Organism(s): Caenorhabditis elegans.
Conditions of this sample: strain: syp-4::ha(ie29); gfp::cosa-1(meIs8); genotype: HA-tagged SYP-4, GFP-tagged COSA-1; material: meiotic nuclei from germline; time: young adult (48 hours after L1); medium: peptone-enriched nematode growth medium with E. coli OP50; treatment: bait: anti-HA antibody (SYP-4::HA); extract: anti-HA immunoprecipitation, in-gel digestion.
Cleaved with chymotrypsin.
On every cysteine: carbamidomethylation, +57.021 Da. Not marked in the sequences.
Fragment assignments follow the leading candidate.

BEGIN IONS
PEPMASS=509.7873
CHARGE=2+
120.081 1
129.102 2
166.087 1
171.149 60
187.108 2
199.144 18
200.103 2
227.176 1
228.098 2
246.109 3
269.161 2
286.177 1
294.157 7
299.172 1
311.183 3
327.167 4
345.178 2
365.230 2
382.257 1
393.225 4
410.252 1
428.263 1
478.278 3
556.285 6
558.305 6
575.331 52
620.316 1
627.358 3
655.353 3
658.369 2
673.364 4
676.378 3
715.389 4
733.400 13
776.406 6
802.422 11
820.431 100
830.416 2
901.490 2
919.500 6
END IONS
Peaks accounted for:
mz,ion
166.087,y1
478.278,y4
575.331,y5
676.378,y6
733.400,y7
820.431,y8
919.500,y9
199.144,b2
286.177,b3
558.305,y5-NH3
658.369,y6-H2O
715.389,y7-H2O
802.422,y8-H2O
901.490,y9-H2O
171.149,a2
187.108,internal VS
228.098,internal SGT-H2O
246.109,internal SGT
311.183,internal PGR
345.178,internal VSGT
410.252,internal PGRV
120.081,imm(F)
Suggested sequence: VVSGTPGRVF (prob. 99%)
Modified residues: none; Monoisotopic mass: 1017.5607 Da; Precursor mass error: -0.7 ppm; Bond coverage: 7 of 9; Residues the ladder does not order: G7-V9